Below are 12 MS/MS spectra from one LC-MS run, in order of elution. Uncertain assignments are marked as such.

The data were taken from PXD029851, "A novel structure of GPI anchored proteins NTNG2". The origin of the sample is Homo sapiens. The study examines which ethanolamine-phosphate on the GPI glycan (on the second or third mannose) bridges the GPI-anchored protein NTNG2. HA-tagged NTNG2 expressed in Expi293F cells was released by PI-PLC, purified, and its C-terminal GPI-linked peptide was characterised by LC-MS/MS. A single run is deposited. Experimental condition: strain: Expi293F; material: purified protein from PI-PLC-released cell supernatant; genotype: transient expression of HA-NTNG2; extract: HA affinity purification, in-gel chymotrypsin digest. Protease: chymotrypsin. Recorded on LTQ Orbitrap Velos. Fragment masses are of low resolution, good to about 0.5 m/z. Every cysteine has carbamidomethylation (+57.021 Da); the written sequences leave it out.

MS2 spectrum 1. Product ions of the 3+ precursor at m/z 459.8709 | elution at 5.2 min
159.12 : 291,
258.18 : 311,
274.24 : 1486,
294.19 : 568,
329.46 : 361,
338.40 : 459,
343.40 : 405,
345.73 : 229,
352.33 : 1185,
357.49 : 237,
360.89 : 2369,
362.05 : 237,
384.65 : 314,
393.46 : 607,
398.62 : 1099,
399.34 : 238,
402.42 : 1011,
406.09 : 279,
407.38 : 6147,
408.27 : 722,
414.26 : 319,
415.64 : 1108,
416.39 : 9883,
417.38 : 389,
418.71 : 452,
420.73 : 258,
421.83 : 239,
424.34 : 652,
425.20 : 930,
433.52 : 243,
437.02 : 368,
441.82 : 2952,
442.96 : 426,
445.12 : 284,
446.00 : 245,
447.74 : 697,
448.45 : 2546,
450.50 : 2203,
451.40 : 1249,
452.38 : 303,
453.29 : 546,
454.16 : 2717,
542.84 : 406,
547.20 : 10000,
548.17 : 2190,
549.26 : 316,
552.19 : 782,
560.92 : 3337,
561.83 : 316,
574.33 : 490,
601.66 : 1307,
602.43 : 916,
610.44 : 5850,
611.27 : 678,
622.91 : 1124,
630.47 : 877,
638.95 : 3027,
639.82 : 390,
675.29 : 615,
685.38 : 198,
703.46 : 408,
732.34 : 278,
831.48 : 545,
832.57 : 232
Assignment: TGVRCEQPRCD
ID confidence: fairly high
PTMs: only the fixed ones
Matched intensity: 65%
Observed mass: 1376.591 Da
Order not shown by the fragments: P8-R9
Peak identities: 547.20 y4, 416.39 b7 2+, 407.38 y9 3+ or b7-H2O 2+, 610.44 y9 2+, 560.92 y8 2+, 638.95 y10 2+, 454.16 parent-H2O 3+, 548.17 y4 isotope, 274.24 y4 2+, 352.33 b6 2+, 622.91 b10 2+, 415.64 b10 3+, 402.42 y6 2+, 675.29 y5, 294.19 y2, 831.48 b7, 574.33 b5, 703.46 b6, 542.84 b9 2+, 414.26 b4, 258.18 b3, 159.12 b2, 832.57 b7 isotope, 685.38 b6-H2O

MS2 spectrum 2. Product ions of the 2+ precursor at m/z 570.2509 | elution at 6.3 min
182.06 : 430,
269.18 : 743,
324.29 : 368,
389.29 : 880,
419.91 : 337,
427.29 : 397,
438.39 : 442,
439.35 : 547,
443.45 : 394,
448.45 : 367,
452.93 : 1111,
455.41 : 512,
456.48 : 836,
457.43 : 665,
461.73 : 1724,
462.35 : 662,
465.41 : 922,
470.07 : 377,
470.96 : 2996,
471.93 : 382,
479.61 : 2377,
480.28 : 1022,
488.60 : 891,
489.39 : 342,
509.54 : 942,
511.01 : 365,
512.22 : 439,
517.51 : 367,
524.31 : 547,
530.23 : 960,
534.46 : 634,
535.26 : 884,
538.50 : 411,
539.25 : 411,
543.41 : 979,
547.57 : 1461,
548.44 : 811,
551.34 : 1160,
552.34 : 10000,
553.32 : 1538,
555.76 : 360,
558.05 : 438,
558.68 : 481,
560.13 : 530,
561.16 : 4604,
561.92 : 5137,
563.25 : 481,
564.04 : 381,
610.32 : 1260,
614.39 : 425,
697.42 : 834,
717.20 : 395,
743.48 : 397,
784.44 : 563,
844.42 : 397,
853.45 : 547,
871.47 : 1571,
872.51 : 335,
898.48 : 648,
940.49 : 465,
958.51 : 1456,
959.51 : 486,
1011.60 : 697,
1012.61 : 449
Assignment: TGHGGTVSSSSY
ID confidence: high
PTMs: none
Matched intensity: 23%
Observed mass: 1138.487 Da
Order not shown by the fragments: T1-H3, G4-V7
Peak identities: 561.16 parent-H2O 2+, 871.47 b10, 958.51 b11, 610.32 b7, 530.23 y5, 697.42 b8, 269.18 y2, 784.44 b9, 853.45 b10-H2O, 959.51 b11 isotope, 940.49 b11-H2O, 512.22 y5-H2O, 182.06 y1, 844.42 y9, 872.51 b10 isotope

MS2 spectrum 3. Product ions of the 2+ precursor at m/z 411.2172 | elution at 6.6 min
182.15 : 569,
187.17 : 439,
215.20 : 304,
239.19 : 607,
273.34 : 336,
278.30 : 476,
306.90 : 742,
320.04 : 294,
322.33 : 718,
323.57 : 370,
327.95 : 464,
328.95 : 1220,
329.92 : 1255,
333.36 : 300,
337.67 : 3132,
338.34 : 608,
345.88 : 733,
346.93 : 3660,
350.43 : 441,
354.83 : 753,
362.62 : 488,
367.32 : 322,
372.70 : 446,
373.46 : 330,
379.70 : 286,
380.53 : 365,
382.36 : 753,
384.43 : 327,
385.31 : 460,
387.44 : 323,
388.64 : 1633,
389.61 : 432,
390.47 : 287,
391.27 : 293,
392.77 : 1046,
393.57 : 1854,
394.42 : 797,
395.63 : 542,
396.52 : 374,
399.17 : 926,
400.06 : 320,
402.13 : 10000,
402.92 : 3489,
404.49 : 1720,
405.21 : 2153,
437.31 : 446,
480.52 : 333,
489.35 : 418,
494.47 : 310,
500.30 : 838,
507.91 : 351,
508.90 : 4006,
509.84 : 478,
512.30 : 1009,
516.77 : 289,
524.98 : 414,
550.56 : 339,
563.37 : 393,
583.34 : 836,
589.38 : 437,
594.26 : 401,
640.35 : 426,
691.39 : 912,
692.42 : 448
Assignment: unknown
Observed mass: 820.420 Da

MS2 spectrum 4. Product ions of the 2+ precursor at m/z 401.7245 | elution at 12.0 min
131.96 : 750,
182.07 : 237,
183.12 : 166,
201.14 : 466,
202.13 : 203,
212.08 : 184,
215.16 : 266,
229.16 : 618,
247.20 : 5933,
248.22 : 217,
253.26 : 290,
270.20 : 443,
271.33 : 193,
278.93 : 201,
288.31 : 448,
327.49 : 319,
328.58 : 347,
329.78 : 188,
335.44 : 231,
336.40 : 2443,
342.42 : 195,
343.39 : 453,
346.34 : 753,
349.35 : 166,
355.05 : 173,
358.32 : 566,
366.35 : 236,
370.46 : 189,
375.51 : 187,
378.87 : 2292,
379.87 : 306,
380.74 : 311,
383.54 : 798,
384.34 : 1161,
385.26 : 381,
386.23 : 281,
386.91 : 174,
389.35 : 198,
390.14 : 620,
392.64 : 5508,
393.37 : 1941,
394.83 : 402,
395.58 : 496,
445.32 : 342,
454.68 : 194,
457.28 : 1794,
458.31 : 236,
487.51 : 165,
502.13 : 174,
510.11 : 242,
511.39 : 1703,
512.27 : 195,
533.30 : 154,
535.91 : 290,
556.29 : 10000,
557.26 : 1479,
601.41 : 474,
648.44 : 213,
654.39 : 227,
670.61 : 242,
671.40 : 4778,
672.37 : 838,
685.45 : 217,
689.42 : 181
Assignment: SNRVVDL
ID confidence: fairly high
PTMs: none
Matched intensity: 62%
Observed mass: 801.434 Da
Order not shown by the fragments: S1-N2
Peak identities: 556.29 b5, 247.20 y2, 392.64 parent-H2O 2+, 671.40 b6, 336.40 b6 2+, 457.28 b4, 557.26 b5 isotope, 672.37 b6 isotope, 346.34 y3, 601.41 y5, 445.32 y4, 458.31 b4 isotope, 654.39 b6-NH3, 202.13 b2

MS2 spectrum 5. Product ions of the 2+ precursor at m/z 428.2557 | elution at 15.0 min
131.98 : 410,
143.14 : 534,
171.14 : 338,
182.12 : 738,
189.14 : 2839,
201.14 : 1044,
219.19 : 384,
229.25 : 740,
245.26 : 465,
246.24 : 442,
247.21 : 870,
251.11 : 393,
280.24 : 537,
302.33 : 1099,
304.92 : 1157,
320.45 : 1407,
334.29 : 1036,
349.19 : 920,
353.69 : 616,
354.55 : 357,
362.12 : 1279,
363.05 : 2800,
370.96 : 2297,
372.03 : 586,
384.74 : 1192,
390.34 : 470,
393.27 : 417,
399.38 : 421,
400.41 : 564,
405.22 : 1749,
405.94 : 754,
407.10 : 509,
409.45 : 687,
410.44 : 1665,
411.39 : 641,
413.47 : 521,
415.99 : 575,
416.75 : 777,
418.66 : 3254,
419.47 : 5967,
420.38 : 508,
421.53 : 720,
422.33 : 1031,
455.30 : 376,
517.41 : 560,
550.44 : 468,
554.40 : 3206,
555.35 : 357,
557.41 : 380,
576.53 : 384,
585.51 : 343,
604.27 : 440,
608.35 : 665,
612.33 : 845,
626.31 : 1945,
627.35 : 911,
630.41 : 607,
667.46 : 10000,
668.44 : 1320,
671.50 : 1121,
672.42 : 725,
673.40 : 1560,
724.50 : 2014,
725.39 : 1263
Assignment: SPNRVIGL
ID confidence: high
PTMs: none
Matched intensity: 42%
Observed mass: 854.497 Da
Order not shown by the fragments: none
Peak identities: 667.46 b6, 419.47 parent-H2O 2+, 554.40 b5, 189.14 y2, 724.50 b7, 668.44 b6 isotope, 384.74 y7 2+, 671.50 y6, 302.33 y3, 334.29 b6 2+, 557.41 y5, 455.30 b4, 555.35 b5 isotope, 171.14 y2-H2O

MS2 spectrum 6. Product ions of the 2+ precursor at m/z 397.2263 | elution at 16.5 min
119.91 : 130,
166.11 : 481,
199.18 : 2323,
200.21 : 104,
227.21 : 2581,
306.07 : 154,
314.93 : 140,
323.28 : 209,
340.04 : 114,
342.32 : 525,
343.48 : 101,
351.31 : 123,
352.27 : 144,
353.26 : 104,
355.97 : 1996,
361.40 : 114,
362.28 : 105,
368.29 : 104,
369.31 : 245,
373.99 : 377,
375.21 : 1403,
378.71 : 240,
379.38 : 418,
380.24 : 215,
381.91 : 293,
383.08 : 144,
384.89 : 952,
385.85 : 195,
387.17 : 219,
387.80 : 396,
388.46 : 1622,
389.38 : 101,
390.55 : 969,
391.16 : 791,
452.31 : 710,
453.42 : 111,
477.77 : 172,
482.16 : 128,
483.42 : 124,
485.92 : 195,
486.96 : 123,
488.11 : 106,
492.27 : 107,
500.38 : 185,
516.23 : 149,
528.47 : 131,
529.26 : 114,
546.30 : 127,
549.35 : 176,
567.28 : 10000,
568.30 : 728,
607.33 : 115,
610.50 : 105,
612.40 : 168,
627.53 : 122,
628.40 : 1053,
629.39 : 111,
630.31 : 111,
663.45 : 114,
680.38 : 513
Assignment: LLDGTKF
ID confidence: fairly high
PTMs: none
Matched intensity: 61%
Observed mass: 792.438 Da
Order not shown by the fragments: G4-K6
Peak identities: 567.28 y5, 227.21 b2, 199.18 a2, 388.46 parent-H2O 2+, 628.40 b6, 568.30 y5 isotope, 452.31 y4, 342.32 b3, 680.38 y6, 166.11 y1, 453.42 y4 isotope, 629.39 b6 isotope

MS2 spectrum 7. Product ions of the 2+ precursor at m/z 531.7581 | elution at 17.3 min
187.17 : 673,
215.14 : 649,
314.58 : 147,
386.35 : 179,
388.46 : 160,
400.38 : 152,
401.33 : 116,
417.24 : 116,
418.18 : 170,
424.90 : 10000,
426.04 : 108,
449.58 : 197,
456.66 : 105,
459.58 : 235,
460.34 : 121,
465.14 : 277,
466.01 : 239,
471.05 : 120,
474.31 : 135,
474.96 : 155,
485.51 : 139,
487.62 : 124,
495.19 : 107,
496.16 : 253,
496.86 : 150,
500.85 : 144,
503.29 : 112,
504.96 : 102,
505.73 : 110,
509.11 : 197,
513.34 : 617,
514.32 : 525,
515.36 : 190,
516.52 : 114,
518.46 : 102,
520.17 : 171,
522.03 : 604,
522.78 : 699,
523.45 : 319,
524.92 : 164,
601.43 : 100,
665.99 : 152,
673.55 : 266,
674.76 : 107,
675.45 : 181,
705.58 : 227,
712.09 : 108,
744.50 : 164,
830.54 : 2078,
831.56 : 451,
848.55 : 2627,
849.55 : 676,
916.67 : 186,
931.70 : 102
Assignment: no confident match
Observed mass: 1061.502 Da

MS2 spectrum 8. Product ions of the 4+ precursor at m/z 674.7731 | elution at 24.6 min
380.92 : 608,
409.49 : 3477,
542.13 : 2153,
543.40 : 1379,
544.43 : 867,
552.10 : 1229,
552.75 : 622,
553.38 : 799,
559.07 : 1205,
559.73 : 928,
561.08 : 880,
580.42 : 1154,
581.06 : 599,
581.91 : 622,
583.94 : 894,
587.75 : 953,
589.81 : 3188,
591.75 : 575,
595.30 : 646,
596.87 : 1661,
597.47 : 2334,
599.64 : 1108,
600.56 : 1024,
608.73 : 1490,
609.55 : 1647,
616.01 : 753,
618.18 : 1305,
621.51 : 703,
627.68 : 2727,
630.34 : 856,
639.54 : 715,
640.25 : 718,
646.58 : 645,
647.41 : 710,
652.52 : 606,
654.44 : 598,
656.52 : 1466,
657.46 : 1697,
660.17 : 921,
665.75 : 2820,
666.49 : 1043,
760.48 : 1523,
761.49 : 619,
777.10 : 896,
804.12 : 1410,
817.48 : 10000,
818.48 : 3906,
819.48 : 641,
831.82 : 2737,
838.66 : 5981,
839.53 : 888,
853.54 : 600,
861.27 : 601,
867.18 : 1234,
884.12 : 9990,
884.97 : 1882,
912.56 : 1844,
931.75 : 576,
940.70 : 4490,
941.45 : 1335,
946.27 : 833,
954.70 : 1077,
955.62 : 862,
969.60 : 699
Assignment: unknown
Observed mass: 2695.063 Da

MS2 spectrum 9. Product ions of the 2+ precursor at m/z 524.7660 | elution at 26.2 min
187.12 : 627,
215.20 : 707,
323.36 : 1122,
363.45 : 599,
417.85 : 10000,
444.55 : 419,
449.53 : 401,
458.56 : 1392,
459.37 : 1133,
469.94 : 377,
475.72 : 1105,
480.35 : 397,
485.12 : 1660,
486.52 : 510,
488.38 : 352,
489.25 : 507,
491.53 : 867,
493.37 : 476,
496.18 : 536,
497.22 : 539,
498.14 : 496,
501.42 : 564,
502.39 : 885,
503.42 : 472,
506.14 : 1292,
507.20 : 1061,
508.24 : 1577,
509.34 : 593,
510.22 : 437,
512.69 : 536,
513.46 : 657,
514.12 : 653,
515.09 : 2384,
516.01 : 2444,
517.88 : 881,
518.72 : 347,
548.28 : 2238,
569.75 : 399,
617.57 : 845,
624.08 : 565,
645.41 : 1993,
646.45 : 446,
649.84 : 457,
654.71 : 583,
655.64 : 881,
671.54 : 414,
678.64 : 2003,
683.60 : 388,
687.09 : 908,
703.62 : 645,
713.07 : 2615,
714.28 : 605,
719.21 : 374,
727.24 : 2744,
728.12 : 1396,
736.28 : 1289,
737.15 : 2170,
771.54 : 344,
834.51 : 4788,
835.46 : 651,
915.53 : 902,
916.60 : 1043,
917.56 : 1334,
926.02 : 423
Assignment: unknown
Observed mass: 1047.517 Da

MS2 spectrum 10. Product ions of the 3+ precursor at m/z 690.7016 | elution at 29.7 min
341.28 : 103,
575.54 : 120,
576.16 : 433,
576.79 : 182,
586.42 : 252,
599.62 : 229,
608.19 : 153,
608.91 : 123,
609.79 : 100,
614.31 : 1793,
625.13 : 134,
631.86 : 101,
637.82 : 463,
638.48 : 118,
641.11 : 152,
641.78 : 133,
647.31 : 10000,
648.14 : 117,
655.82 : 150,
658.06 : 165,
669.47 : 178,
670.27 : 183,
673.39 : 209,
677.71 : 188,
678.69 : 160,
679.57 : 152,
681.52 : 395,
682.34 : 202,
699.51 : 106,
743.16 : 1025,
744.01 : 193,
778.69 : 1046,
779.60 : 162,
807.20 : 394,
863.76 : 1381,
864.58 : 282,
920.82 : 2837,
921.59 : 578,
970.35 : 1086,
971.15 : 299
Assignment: NDSQRQATKDAGVIAGLNVL
ID confidence: fairly high
PTMs: none
Matched intensity: 77%
Observed mass: 2069.083 Da
Order not shown by the fragments: N1-I14, N18-V19
Peak identities: 647.31 b19 3+, 920.82 b18 2+ or y18 2+, 614.31 b18 3+ or y18 3+, 863.76 b17 2+, 970.35 b19 2+, 778.69 b15 2+, 743.16 b14 2+, 681.52 y7-H2O, 807.20 b16 2+, 586.42 y6

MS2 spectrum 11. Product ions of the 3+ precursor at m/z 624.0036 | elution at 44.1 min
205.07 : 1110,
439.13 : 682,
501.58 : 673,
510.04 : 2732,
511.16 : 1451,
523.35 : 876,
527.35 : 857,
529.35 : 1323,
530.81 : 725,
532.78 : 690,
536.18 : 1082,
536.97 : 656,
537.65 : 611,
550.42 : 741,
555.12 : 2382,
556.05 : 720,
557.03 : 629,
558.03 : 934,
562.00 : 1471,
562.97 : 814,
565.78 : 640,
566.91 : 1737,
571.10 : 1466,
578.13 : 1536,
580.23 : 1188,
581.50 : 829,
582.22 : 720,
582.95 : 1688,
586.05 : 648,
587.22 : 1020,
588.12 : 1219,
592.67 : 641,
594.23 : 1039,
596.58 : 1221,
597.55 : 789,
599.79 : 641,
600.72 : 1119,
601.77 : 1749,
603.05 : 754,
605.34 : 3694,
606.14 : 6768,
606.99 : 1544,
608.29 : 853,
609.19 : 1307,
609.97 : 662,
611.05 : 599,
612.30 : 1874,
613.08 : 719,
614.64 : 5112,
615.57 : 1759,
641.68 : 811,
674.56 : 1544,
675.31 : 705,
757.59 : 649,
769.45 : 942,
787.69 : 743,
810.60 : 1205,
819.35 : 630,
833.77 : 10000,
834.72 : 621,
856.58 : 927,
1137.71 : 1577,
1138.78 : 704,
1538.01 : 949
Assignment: SQSLLPAIVELAEDAKW
ID confidence: fairly high
PTMs: none
Matched intensity: 25%
Observed mass: 1868.989 Da
Order not shown by the fragments: S1-L5, P6-A7, V9-A12, E13-A15
Peak identities: 833.77 b16 2+, 612.30 b12 2+, 529.35 b5, 609.19 b6-NH3, 810.60 b8, 205.07 y1, 587.22 y10 2+, 1538.01 b15, 769.45 b15 2+, 608.29 b6-H2O, 603.05 b12-H2O 2+, 530.81 y9 2+

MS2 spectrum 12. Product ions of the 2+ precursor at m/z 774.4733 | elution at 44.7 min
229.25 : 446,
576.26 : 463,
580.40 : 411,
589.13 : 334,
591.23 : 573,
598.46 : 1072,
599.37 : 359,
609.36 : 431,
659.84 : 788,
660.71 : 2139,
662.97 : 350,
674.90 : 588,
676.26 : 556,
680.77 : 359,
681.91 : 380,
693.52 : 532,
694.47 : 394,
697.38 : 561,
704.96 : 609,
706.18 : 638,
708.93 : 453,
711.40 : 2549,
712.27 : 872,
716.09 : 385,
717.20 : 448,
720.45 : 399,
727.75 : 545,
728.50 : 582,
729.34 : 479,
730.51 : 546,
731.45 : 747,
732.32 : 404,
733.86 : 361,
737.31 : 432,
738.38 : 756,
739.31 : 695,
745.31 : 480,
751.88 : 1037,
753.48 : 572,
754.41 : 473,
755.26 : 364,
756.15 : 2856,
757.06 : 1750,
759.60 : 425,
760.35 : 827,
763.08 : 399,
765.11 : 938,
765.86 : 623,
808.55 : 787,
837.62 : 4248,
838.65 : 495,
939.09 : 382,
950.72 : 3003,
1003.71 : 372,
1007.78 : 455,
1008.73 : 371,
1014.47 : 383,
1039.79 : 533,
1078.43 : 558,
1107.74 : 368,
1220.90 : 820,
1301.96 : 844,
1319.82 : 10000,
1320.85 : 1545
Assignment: SLPSNVLPSLVLVPL
ID confidence: high
PTMs: none
Matched intensity: 48%
Observed mass: 1546.932 Da
Order not shown by the fragments: S1-V6, S9-V11, P14-L15
Peak identities: 1319.82 b13, 837.62 y8, 950.72 y9, 711.40 b7, 1320.85 b13 isotope, 598.46 b6, 712.27 b7 isotope, 1301.96 b13-H2O, 1220.90 b12, 808.55 b8, 693.52 b7-H2O, 838.65 y8 isotope, 229.25 y2, 580.40 b6-H2O, 1107.74 b11, 599.37 b6 isotope